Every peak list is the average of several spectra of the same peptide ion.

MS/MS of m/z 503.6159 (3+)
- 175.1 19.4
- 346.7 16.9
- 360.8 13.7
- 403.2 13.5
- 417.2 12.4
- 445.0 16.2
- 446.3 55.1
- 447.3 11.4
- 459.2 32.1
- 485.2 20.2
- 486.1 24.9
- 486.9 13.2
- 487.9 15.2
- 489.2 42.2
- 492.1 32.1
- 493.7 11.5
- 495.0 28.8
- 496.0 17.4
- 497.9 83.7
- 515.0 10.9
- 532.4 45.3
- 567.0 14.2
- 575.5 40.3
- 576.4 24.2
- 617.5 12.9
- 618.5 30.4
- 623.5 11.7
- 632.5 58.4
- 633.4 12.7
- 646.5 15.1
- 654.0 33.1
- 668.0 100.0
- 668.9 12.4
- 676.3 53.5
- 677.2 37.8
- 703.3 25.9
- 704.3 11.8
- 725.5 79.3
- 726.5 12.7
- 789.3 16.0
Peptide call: RRYPFLTESLAR
Conf.: firm
Lower-ranked matches: nothing close
PTMs: none
Monoisotopic mass: 1507.8259 Da
Bond coverage: 5 of 11
Source protein: Aerobic glycerol-3-phosphate dehydrogenase (glpD, P13035)
Fragment matches: b11++ at 668.0 | p-H2O+++ at 497.9 | b10++ at 632.5 | y4+ at 446.3 | y6+ at 676.3 | b8++ at 532.4 | y1+ at 175.1 | y7+ at 789.3 | b9-H2O++ at 567.0 | b5++ at 360.8 | b6++ at 417.2 | b10-H2O++ at 623.5 | y4+ M+1 at 447.3

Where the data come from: The sample was sourced from Escherichia coli. These are CID spectra. Fragment m/z values are accurate only to about 0.5.